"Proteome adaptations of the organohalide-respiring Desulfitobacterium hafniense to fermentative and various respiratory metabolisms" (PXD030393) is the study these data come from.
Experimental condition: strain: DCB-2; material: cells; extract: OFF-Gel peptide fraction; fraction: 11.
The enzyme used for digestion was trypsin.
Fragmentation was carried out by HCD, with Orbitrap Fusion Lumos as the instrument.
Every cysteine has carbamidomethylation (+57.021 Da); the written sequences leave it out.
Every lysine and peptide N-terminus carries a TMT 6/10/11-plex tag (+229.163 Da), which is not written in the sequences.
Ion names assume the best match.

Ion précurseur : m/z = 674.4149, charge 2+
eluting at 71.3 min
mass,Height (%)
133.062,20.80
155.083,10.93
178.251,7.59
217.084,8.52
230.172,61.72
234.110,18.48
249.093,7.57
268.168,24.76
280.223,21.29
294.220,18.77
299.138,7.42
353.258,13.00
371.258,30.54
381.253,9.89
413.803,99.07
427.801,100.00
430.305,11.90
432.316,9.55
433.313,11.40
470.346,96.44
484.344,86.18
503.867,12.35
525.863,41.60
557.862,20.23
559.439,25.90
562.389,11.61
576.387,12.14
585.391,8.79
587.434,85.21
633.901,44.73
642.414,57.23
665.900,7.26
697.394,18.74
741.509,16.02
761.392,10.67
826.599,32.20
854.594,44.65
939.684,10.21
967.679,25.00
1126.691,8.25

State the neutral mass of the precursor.
From (m/z − 1.00728) × 2 we get 1346.815 Da.

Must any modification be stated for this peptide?
Yes, list oxidation on M6.

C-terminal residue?
Asparagine, symbol N.

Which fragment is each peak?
{"y1 +N": 133.062, "y2 +T": 234.110, "y7": 761.392, "b1 +K": 587.434, "b3 +PG": 741.509, "b4 +L": 854.594, "b4++": 427.801, "b5 +I": 967.679, "b5++": 484.344, "b6++ +M[+15.9949]": 557.862, "y2-NH3": 217.084, "y7-CH4SO": 697.394, "a1": 559.439, "a4": 826.599, "a5": 939.684, "parent-CH4SO++": 642.414, "parent-NH3++": 665.900, "int PG": 155.083, "int M[+15.9949]T": 249.093, "int PGL": 268.168, "int PGLI": 381.253, "intact tag": 230.172}

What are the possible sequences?
  KPGLIM[+15.9949]TN | 0.99

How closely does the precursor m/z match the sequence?
A theoretical m/z of 674.4072 puts the error at +11.5 ppm.

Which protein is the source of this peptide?
Phosphopentomutase (deoB, B8FPN5), residues 270 to 277.

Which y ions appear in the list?
y1, y2 and y7.